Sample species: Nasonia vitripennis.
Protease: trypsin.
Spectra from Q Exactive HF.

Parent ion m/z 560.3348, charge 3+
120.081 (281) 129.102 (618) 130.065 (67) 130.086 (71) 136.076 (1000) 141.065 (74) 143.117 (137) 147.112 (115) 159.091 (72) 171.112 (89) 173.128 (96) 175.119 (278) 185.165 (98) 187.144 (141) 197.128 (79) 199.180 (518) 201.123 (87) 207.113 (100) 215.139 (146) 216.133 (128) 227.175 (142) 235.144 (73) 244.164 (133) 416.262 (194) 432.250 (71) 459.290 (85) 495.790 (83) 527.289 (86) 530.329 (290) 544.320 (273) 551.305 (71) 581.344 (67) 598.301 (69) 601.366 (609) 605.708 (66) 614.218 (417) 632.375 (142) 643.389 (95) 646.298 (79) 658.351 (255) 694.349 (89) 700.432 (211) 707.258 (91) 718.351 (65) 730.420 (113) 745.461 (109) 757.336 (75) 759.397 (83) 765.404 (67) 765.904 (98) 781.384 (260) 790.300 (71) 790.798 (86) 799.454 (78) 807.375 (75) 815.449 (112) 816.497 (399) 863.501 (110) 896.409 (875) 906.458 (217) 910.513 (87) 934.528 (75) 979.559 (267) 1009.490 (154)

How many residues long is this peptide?
The peptide has 15 residues.

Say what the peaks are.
{"147.11": "y1", "244.16": "y2", "459.29": "y4", "530.33": "y5", "601.37": "y6", "700.43": "y7", "863.50": "y8", "432.25": "y8++", "934.53": "y9", "632.38": "b5", "745.46": "b6", "816.50": "b7", "979.56": "b8", "129.10": "y1-H2O", "130.09": "y1-NH3", "136.08": "Y immonium"}

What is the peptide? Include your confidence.
KVIQYLAYVAASKPK (0.99)